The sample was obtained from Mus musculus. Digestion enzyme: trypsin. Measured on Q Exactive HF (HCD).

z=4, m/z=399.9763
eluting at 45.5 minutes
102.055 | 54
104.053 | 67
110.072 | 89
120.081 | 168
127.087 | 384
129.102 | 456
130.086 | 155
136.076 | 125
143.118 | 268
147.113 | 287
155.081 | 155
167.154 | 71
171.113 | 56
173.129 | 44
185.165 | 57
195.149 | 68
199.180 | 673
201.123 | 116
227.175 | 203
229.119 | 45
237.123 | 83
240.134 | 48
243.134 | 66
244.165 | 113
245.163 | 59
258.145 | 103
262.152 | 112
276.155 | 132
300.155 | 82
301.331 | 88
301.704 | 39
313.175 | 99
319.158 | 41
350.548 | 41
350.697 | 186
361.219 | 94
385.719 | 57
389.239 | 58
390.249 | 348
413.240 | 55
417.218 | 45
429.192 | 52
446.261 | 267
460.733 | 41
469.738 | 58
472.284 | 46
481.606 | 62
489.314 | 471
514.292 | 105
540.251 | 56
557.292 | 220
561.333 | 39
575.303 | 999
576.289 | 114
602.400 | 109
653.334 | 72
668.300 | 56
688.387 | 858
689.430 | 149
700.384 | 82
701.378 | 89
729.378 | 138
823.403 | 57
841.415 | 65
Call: GPGPNRDLTSLVSRK
Posterior probability: 90%
Modified residues: none
Molecular formula: C67H117N23O22
Theoretical neutral mass: 1595.8744 Da
Intensity explained: 29%
Protein: Serine/threonine-protein kinase LMTK3 (Lmtk3, Q5XJV6)
Neutral mass: 1595.876 Da
Stretches of unproven order: G3-T9, S13-R14
Fragment assignments:
  127.087 a2
  129.102 y1-H2O
  130.086 y1-NH3
  147.113 y1
  155.081 b2
  245.163 y4 2+
  301.704 y5 2+
  385.719 y14 4+
  390.249 y3
  472.284 y4-NH3
  481.606 y13 3+
  489.314 y4
  602.400 y5
  689.430 y6